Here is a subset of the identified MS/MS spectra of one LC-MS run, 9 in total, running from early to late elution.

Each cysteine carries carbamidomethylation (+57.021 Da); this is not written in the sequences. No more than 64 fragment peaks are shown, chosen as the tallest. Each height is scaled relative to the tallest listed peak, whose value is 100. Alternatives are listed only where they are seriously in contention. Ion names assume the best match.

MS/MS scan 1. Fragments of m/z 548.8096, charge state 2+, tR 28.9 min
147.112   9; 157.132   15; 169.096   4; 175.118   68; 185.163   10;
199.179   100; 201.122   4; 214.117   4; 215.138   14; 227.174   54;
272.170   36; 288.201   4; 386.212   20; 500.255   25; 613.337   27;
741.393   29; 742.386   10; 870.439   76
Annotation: 175.118 [y1] | 199.179 [a2] | 227.174 [b2] | 272.170 [y2] | 386.212 [y3] | 500.255 [y4] | 613.337 [y5] | 741.393 [y6] | 870.439 [y7]
Rank 1: LLEQLNNPR, high, 99%
PTMs: none | Explained intensity: 85%

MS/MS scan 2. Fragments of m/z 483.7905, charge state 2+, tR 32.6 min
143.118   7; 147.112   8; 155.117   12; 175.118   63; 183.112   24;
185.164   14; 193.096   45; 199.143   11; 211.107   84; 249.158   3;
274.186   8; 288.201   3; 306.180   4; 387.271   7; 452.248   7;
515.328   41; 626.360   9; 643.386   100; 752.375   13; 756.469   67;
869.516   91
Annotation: 175.118 [y1] | 183.112 [a2] | 193.096 [b2-H2O] | 211.107 [b2] | 274.186 [y2] | 306.180 [b3-H2O] | 387.271 [y3] | 452.248 [b4] | 515.328 [y4] | 626.360 [y5-NH3] | 643.386 [y5] | 756.469 [y6]
Rank 1: [-17.0265]-QVLQQLVR, high, 99%
PTMs: cyclisation to pyroglutamate on the N-terminus | Explained intensity: 74%

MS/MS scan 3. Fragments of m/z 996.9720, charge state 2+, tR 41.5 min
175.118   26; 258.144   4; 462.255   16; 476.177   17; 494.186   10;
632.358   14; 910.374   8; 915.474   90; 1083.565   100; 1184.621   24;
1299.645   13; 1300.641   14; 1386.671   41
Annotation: 258.144 [y2-H2O] | 462.255 [y4] | 476.177 [b5-H2O] | 494.186 [b5] | 632.358 [y6] | 910.374 [b9] | 915.474 [y9] | 1083.565 [y11] | 1184.621 [y12] | 1299.645 [y13] | 1300.641 [y13 isotope] | 1386.671 [y14]
Rank 1: AGSYDLSDTPAPGEGISVEK, fairly high, 90%
PTMs: none | Explained intensity: 93%

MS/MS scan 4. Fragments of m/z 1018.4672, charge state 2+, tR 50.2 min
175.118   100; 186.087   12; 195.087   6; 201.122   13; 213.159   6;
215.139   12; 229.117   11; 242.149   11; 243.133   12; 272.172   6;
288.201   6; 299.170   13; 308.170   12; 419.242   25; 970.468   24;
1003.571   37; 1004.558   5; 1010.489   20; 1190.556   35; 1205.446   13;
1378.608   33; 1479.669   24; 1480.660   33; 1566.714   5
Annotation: 175.118 [y1] | 186.087 [b2] | 195.087 [int GH] | 201.122 [int ID-CO] | 215.139 [int LE-CO] | 229.117 [int ID] | 243.133 [int LE] | 288.201 [y2] | 299.170 [b3] | 419.242 [y3] | 970.468 [y8] | 1190.556 [y10] | 1378.608 [y12] | 1479.669 [y13] | 1480.660 [y13 isotope]
Rank 1: ANLEETGMGYGHEIDMIR, high, 99%
PTMs: none | Explained intensity: 76%

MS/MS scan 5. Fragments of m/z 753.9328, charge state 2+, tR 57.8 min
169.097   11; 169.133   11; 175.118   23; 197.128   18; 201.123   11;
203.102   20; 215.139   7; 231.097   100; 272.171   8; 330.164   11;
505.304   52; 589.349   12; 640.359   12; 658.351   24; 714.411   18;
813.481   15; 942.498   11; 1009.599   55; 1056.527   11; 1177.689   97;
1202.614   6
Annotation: 169.097 [int PA] | 169.133 [int VP-CO] | 175.118 [y1] | 197.128 [int VP] | 201.123 [int VT] | 203.102 [a2] | 231.097 [b2] | 272.171 [y2] | 330.164 [b3] | 505.304 [y9++] | 589.349 [y11++] | 714.411 [y6] | 813.481 [y7] | 1009.599 [y9] | 1177.689 [y11]
Rank 1: TEVPAPVVTEVIPR, high, 99%
PTMs: none | Explained intensity: 87%

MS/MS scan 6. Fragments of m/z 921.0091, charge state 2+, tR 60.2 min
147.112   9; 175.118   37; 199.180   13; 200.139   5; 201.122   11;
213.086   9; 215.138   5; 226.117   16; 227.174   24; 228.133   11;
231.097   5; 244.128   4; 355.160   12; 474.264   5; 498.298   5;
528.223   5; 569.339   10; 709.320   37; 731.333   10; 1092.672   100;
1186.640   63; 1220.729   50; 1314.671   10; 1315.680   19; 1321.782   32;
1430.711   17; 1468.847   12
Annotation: 147.112 [y1] | 199.180 [int IL-CO] | 201.122 [int TV] | 213.086 [int TE-H2O] | 215.138 [int TI] | 226.117 [b3-H2O] | 227.174 [int IL] | 231.097 [int TE] | 244.128 [b3] | 355.160 [b4-H2O] | 498.298 [y4] | 569.339 [y5] | 731.333 [b8-H2O] | 1092.672 [y10] | 1220.729 [y12] | 1321.782 [y13] | 1468.847 [y14]
Rank 1: AATEFTGAPTVILAHTIK, fairly high, 90%
PTMs: none | Explained intensity: 61%

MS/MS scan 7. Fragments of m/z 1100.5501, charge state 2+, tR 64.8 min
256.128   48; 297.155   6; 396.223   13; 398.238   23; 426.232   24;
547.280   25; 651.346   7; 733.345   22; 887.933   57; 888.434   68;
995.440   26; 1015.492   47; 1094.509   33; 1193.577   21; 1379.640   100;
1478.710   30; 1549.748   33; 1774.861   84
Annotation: 256.128 [int PAS] | 297.155 [int PGAA] | 396.223 [int PGAAV] | 398.238 [a5] | 426.232 [b5] | 547.280 [y5] | 651.346 [b8] | 733.345 [y7] | 887.933 [y18++] | 888.434 [y18++ isotope] | 995.440 [y9] | 1015.492 [y21++] | 1094.509 [y10] | 1193.577 [y11] | 1379.640 [y13] | 1478.710 [y14] | 1549.748 [y15] | 1774.861 [y18]
Rank 1: GLPASPGAAVGEVVFDADTAAER, fairly high, 90%
PTMs: none | Explained intensity: 100%

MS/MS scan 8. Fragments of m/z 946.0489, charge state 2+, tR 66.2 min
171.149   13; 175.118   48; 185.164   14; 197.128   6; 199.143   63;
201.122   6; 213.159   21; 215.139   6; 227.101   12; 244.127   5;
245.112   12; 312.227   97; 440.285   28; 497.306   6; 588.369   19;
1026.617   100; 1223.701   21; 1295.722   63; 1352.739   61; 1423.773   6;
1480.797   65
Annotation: 171.149 [a2] | 185.164 [int VL-CO] | 197.128 [int IT-H2O] | 199.143 [b2] | 201.122 [int TV] | 213.159 [int VL] | 215.139 [int IT] | 312.227 [b3] | 588.369 [y6] | 1026.617 [y10] | 1295.722 [y13] | 1352.739 [y14] | 1423.773 [y15] | 1480.797 [y16]
Rank 1: VVLVGAGPGDPDLITVAGLK, fairly high, 90%
PTMs: none | Explained intensity: 80%

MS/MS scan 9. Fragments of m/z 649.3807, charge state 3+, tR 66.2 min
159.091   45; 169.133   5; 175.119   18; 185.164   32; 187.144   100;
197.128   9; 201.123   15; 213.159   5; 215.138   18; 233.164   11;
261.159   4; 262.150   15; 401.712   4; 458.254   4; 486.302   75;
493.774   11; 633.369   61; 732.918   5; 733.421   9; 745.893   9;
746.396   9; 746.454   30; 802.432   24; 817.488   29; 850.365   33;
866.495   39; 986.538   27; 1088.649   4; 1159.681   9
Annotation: 175.119 [y1] | 187.144 [a2] | 197.128 [b2-H2O] | 215.138 [b2] | 233.164 [int IF-CO] | 261.159 [int IF] | 486.302 [y4] | 633.369 [y5] | 732.918 [y14++] | 746.454 [y6] | 817.488 [y7] | 866.495 [y17++] | 1088.649 [y10] | 1159.681 [y11]
Rank 1: TIPVAPHAASALAIFPTLR, high, 99%
PTMs: none | Explained intensity: 63%

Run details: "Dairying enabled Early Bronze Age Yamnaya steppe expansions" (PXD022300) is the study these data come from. Ancient dental calculus from individuals of the western Eurasian steppe, from the Eneolithic to the Late Bronze Age, was analysed by shotgun palaeoproteomics. The aim was to detect dietary milk proteins and their animal source, and to test whether dairying began at the start of the Early Bronze Age. Each run is one individual's calculus extract. Experimental condition: organism: Homo sapiens; material: dental calculus (ancient). Proteins were digested with trypsin. The mass spectrometer was Q Exactive HF.